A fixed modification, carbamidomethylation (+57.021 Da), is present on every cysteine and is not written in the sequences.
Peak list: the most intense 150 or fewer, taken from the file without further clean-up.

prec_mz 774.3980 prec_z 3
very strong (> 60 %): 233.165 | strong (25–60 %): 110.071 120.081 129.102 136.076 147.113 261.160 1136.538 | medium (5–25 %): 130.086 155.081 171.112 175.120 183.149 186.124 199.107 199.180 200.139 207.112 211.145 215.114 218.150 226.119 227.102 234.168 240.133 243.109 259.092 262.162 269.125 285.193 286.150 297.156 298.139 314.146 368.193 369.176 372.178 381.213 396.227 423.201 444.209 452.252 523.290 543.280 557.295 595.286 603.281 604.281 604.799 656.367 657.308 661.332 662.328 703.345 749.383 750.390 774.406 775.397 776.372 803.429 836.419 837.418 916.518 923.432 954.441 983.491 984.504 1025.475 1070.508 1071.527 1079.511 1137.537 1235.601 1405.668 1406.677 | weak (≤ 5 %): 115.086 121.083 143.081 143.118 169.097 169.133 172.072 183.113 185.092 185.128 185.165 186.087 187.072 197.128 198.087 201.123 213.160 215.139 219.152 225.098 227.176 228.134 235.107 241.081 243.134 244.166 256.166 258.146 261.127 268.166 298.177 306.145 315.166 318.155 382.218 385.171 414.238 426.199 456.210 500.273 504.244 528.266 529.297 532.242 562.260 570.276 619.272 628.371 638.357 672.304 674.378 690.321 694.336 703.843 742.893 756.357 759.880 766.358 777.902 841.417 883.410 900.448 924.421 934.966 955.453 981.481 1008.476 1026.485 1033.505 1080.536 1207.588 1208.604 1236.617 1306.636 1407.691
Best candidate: FIVGKEEIPTHSFSPEAAYAK
Match confidence: 99%
Modifications: none
Elemental formula: C108H161N25O32
Share of listed intensity explained: 68%
Observed mass: 2320.172 Da
Residues whose order the peaks leave open: F1-I2, G4-E6, P9-T10, P15-E16
Identified fragments: 147.113 is y1; 218.150 is y2; 381.213 is y3; 452.252 is y4; 523.290 is y5; 749.383 is y7; 836.419 is y8; 983.491 is y9; 1070.508 is y10; 1207.588 is y11; 604.281 is y11^2; 1405.668 is y13; 703.345 is y13^2; 759.880 is y14^2; 981.481 is y18^2; 261.160 is b2; 674.378 is b6; 803.429 is b7; 916.518 is b8; 129.102 is y1-H2O; 130.086 is y1-NH3; 200.139 is y2-H2O; 201.123 is y2-NH3; 318.155 is y6-NH3^2; 595.286 is y11-H2O^2; 694.336 is y13-H2O^2; 656.367 is b6-H2O; 661.332 is b12-NH3^2; 777.902 is b14-H2O^2; 1079.511 is b20-NH3^2; 233.165 is a2; 115.086 is internal-AA-CO; 143.081 is internal-AA; 171.112 is internal-PT-CO; 183.149 is internal-IP-CO; 185.092 is internal-SP; 185.165 is internal-IV-CO; 186.124 is internal-GK; 199.107 is internal-PT; 207.112 is internal-SF-CO; 211.145 is internal-IP; 213.160 is internal-IV; 215.139 is internal-EI-CO; 225.098 is internal-HS; 227.102 is internal-PE; 235.107 is internal-SF; 240.133 is internal-KE-H2O; 241.081 is internal-EE-H2O; 243.134 is internal-EI; 258.146 is internal-KE; 259.092 is internal-EE; 285.193 is internal-VGK; 297.156 is internal-GKE-H2O; 298.139 is internal-PEA; 306.145 is internal-AAY; 315.166 is internal-GKE; 369.176 is internal-PEAA; 372.178 is internal-EEI; 385.171 is internal-SPEA; 414.238 is internal-VGKE; 423.201 is internal-PTHS; 444.209 is internal-GKEE; 500.273 is internal-KEEI; 532.242 is internal-PEAAY; 603.281 is internal-PEAAYA; 110.071 is immonium H; 120.081 is immonium F; 136.076 is immonium Y; 121.083 is immonium F M+1; 219.152 is y2 M+1; 234.168 is a2 M+1; 262.162 is b2 M+1; 382.218 is y3 M+1; 703.843 is y13^2 M+1; 750.390 is y7 M+1; 837.418 is y8 M+1; 1406.677 is y13 M+1; 1407.691 is y13 M+2

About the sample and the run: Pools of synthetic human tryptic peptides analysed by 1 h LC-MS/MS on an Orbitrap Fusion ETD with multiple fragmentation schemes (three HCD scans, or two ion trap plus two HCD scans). The sample: run type: standard. Fragment ions were generated by HCD. Origin: chemical peptide synthesis.